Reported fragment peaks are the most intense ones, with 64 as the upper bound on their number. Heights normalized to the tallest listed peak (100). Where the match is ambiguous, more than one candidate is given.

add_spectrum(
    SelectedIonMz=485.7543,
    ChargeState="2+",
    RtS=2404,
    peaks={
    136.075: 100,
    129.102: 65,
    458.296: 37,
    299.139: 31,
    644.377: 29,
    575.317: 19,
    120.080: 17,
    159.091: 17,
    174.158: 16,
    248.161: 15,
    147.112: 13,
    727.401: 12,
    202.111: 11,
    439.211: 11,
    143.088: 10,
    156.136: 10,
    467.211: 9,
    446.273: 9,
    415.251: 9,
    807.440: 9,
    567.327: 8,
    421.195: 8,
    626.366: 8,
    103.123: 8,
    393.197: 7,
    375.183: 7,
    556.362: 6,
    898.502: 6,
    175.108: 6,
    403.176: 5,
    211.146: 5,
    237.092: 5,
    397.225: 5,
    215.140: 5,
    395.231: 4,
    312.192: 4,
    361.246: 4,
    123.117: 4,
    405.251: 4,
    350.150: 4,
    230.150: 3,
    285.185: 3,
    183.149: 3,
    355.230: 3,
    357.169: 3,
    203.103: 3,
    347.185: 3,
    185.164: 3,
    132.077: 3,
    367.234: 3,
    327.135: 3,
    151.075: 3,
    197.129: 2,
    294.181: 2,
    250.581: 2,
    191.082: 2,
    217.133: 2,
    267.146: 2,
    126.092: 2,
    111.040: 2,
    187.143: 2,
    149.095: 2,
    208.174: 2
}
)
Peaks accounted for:
147.11 → y(1)
248.16 → y(2)
361.25 → y(3)
458.30 → y(4)
644.38 → y(5)
807.44 → y(6)
327.14 → b(2)
129.10 → y(1)-H2O
230.15 → y(2)-H2O
626.37 → y(5)-H2O
299.14 → a(2)
183.15 → internal-PL-CO
187.14 → internal-LT-CO
197.13 → internal-LT-H2O
211.15 → internal-PL
215.14 → internal-LT
294.18 → internal-PLT-H2O
312.19 → internal-PLT
350.15 → internal-YW
397.23 → internal-WPL
136.08 → imm Y
159.09 → imm W
Proposed sequence: YYWPLTK (confidence 99%)
Mods: none
Formula: C50H67N9O11
Theoretical neutral mass: 969.4960 Da
Mass error: -2.0 ppm
Intensity explained: 59%
Precursor neutral mass: 969.494 Da

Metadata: Peptides were generated by digestion with trypsin.